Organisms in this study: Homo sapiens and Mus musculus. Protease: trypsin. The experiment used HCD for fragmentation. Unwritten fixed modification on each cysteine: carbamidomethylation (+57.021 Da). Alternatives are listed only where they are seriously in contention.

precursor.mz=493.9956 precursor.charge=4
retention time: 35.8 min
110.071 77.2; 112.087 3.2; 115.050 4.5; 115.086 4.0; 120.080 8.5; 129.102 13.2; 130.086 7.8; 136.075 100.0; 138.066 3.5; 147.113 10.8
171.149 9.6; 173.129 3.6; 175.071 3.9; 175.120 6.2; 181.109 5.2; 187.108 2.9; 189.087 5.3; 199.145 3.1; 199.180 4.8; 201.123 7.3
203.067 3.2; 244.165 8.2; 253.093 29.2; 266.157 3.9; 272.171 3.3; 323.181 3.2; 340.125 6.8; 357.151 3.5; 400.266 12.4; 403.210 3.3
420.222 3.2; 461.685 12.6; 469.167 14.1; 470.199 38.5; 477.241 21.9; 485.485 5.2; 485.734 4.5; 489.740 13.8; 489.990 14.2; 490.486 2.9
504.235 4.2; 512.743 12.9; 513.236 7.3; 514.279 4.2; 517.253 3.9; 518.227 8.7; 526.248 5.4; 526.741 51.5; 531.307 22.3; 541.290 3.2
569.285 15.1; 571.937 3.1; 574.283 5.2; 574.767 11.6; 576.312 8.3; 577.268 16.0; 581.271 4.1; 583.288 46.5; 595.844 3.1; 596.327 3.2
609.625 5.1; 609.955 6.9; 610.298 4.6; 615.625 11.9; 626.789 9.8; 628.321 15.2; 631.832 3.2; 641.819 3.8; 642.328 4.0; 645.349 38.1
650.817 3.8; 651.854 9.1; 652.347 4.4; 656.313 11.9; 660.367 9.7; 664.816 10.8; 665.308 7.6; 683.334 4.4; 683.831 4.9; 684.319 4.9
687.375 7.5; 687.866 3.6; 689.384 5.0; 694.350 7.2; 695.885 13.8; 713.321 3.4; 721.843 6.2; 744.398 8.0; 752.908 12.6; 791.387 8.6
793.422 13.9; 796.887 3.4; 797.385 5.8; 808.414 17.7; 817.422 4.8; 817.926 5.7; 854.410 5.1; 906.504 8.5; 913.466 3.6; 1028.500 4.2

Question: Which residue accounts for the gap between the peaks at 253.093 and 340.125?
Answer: The spacing comes out at 87.032. That corresponds to serine (S), residue mass 87.032.

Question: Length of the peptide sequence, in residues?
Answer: 16 residues.

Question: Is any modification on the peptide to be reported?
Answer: The answer is no.

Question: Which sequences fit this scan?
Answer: HDSENAERILYNMRPK
Match probability: 99%

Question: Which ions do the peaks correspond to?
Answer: immonium Y (136.075); immonium H (110.071); b9^2+ (526.741); b10^2+ (583.288); b8^2+ (470.199); y5 (645.349); b2 (253.093); y4 (531.307); y6 (808.414); b14^3+ (577.268); y5-NH3 (628.321); p-NH3^4+ iso1 (489.990); b4 (469.167); p-NH3^4+ (489.740); y11^2+ (695.885); y1-H2O (129.102); b8-NH3^2+ (461.685); y12^2+ (752.908); y3 (400.266); b10-NH3^2+ (574.767); b11^2+ (664.816); y1 (147.113); y10^2+ (660.367); y10-NH3^2+ (651.854); b9-NH3^2+ (518.227); y6-NH3 (791.387); y2 (244.165); y12-NH3^2+ (744.398); y1-NH3 (130.086); y11-NH3^2+ (687.375); b15^3+ iso1 (609.955); b3 (340.125); b12^2+ (721.843); y13^2+ iso1 (817.926); b10-H2O^2+ (574.283); b15^3+ (609.625); y13^2+ (817.422); y4-NH3 (514.279); int. DS-CO (175.071); y4^2+ (266.157); b12-NH3^2+ (713.321); int. DS (203.067); immonium R-NH3 (112.087); y5^2+ (323.181); y9^2+ (595.844)
Further peaks fit a co-eluting peptide: SQIHDIVLVGGSTR, charge 3, m/z 494.61; its peaks: y1 (175.120); y4 (420.222); y5 (477.241); y6 (576.312); b5 (581.271); b6 (694.350); b7 (793.422); b8 (906.504)